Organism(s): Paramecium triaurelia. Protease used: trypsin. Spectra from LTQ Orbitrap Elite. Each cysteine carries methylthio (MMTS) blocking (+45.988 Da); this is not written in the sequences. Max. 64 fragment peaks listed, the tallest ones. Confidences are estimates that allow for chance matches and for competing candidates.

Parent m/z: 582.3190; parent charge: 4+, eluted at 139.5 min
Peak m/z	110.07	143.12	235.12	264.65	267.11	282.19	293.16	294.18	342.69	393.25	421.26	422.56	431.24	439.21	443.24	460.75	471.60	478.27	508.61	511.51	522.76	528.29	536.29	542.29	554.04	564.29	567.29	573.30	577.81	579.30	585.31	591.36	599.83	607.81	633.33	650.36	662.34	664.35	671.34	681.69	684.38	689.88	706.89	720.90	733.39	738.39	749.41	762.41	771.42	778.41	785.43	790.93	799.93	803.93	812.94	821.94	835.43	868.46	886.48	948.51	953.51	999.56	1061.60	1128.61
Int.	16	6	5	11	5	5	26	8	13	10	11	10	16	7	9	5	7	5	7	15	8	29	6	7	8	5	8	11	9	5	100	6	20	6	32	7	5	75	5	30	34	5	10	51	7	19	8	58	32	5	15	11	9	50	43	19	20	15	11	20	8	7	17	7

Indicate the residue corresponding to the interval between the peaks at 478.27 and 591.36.
Gap 113.09: leucine or isoleucine (L/I), residue mass 113.08.

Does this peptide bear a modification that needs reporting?
None to report.

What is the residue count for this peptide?
The peptide is 21 residues long.

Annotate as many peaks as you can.
294.18 -> y2; 431.24 -> y3; 528.29 -> y4; 264.65 -> y4^2+; 585.31 -> y5; 293.16 -> y5^2+; 684.38 -> y6; 342.69 -> y6^2+; 785.43 -> y7; 886.48 -> y8; 999.56 -> y9; 1128.61 -> y10; 633.33 -> y11^2+; 422.56 -> y11^3+; 689.88 -> y12^2+; 803.93 -> y14^2+; 536.29 -> y14^3+; 868.46 -> y15^2+; 579.30 -> y15^3+; 953.51 -> y17^2+; 681.69 -> y18^3+; 738.39 -> y20^3+; 554.04 -> y20^4+; 421.26 -> b4; 478.27 -> b5; 591.36 -> b6; 835.43 -> b8; 948.51 -> b9; 1061.60 -> b10; 599.83 -> b11^2+; 664.35 -> b12^2+; 443.24 -> b12^3+; 720.90 -> b13^2+; 771.42 -> b14^2+; 821.94 -> b15^2+; 762.41 -> b14-H2O^2+; 812.94 -> b15-H2O^2+; 143.12 -> a2; 577.81 -> parent-H2O^4+; 235.12 -> PH internal; 267.11 -> HE internal; 439.21 -> GPHF internal; 110.07 -> immonium H

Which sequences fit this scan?
LGIHGIEDLIHEITTVGPHFK - firm, 99%